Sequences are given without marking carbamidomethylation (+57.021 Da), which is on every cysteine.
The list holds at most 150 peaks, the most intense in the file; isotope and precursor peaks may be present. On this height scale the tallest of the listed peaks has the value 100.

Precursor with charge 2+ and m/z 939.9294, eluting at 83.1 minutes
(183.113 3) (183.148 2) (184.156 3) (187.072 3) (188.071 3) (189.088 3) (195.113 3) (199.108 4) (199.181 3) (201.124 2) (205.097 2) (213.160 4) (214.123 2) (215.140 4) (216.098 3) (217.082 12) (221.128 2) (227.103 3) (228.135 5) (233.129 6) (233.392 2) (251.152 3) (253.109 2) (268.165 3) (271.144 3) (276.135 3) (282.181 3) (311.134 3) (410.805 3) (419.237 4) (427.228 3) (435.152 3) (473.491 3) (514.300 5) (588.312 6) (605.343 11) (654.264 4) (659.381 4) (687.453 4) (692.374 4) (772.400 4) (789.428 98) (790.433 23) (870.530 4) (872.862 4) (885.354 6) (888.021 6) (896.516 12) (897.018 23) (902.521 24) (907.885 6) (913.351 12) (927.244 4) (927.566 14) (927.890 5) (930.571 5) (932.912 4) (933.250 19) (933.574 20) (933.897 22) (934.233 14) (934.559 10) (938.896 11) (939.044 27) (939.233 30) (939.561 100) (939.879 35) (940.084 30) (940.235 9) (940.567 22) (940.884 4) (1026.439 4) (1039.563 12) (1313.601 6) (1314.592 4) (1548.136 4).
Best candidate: [-17.0265]-QFFDDGM[+15.9949]HLPSPYGIR
Match confidence: 0.90
Alternative assignments: none
Chemical formula: C86H119N21O25S; Theoretical neutral mass: 1877.8407 Da; Error: +1.9 ppm; Explained intensity: 26%; Precursor neutral mass: 1877.844 Da; Order not shown by the fragments: Q1-M7, P12-R16
Ions assigned:
  605.343 y_5
  692.374 y_6
  789.428 y_7
  902.521 y_8
  1039.563 y_9
  588.312 y_5-NH3
  772.400 y_7-NH3
  913.351 b_8-CH4SO
  1026.439 b_9-CH4SO
  435.152 internal FDDG
  790.433 y_7+i

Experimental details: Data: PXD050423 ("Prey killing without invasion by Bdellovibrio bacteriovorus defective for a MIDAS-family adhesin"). Sample details: organism: Escherichia coli prey with Bdellovibrio bacteriovorus predator; strain: B. bacteriovorus HD100 Δbd0875 on E. coli S17-1; material: empty bdelloplasts enriched by Percoll gradient; genotype: predator deletion of bd0875 (MIDAS adhesin). The enzyme used for digestion was trypsin. Fragmentation was carried out by HCD, with Q Exactive as the instrument.